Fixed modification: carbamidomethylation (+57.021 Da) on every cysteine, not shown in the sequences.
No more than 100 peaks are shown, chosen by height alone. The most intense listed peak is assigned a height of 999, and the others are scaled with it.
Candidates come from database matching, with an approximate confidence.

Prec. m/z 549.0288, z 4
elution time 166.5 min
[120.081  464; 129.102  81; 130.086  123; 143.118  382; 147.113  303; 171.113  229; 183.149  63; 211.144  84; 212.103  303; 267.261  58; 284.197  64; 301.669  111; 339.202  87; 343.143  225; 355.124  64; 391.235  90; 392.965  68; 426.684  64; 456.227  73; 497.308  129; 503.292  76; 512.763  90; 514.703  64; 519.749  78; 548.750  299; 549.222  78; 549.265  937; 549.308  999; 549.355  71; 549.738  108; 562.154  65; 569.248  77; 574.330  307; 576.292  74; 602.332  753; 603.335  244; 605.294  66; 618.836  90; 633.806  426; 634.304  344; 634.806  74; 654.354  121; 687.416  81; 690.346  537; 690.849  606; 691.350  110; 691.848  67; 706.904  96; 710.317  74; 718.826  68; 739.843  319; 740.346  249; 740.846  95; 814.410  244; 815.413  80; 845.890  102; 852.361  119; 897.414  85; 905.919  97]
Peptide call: IGLVNFLEGIGIDPDPNMIK with a calcium ion in place of two protons (+37.947 Da) (unlocalised) (probable, 90%)
Peak labels: 120.081 imm F | 129.102 y1-H2O | 130.086 y1-NH3 | 143.118 a2 | 147.113 y1 | 171.113 b2 | 212.103 PN internal | 284.197 b3 | 301.669 y5^2+ | 343.143 PNM internal | 391.235 y3 | 456.227 PNMI internal | 497.308 b5 | 569.248 y10^2+ | 602.332 y5 | 603.335 y5 M+1 | 718.826 y13^2+ | 814.410 y7 | 815.413 y7 M+1 | 897.414 y16-NH3^2+ | 905.919 y16^2+

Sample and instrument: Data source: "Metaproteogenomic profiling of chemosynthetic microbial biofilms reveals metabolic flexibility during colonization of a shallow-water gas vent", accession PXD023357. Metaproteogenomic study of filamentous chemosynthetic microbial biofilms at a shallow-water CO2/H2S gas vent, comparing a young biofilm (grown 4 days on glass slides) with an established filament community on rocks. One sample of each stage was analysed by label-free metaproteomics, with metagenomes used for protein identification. Sample conditions: organism: microbial mat metagenome (Epsilon- and Gammaproteobacteria); material: filamentous microbial biofilm; setting: shallow-water marine gas vent, about 3 m depth; extract: total protein, Laemmli buffer and urea, in-gel trypsin digest; method: label-free nanoLC-MS/MS, C18, Q Exactive HF, data-dependent acquisition. The sample was digested using trypsin.